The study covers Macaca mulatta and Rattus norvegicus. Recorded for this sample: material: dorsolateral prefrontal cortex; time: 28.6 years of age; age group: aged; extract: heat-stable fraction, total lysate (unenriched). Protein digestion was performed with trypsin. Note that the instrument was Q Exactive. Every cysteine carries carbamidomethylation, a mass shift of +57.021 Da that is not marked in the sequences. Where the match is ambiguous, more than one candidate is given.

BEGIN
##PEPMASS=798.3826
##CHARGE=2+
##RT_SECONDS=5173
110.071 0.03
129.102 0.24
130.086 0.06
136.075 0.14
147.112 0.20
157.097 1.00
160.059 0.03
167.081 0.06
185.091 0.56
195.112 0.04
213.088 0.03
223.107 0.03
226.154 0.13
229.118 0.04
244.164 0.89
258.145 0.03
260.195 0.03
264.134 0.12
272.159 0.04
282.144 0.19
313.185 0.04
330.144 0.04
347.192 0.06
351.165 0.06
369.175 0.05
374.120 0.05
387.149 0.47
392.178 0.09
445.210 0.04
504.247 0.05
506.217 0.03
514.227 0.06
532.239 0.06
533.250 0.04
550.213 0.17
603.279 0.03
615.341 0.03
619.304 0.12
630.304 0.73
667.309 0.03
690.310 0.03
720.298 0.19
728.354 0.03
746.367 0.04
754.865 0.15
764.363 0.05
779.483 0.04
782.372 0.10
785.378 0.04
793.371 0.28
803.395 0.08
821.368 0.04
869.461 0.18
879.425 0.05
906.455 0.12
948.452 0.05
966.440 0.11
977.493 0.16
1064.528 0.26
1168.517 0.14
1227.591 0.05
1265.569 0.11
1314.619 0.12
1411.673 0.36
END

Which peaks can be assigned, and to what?
129.102 = y1-H2O, 130.086 = y1-NH3, 136.075 = imm Y, 147.112 = y1, 157.097 = a2, 167.081 = b2-H2O, 185.091 = b2, 195.112 = internal-PP, 213.088 = internal-DP, 226.154 = y2-H2O, 244.164 = y2, 264.134 = b3-H2O, 272.159 = internal-SAL, 282.144 = b3, 351.165 = b4-H2O, 369.175 = b4, 387.149 = internal-PSSD, 445.210 = y8-NH3++, 504.247 = a5, 514.227 = b5-H2O, 532.239 = b5, 533.250 = y5, 603.279 = internal-PPSYSA, 619.304 = internal-PSYSAL, 630.304 = y6, 690.310 = b7, 754.865 = y14++, 785.378 = b8-H2O, 793.371 = y7, 803.395 = b8, 906.455 = y8, 948.452 = b9-H2O, 966.440 = b9, 977.493 = y9, 1064.528 = y10, 1227.591 = y11, 1314.619 = y12, 1411.673 = y13

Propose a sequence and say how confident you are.
SPPSYSALYPSSDPK
Confidence: secure

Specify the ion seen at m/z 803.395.
The identity of the m/z 803.395 peak is b8: the first 8 residues (SPPSYSAL), charge 1+.

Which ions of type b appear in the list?
b2, b3, b4, b5, b7, b8 and b9.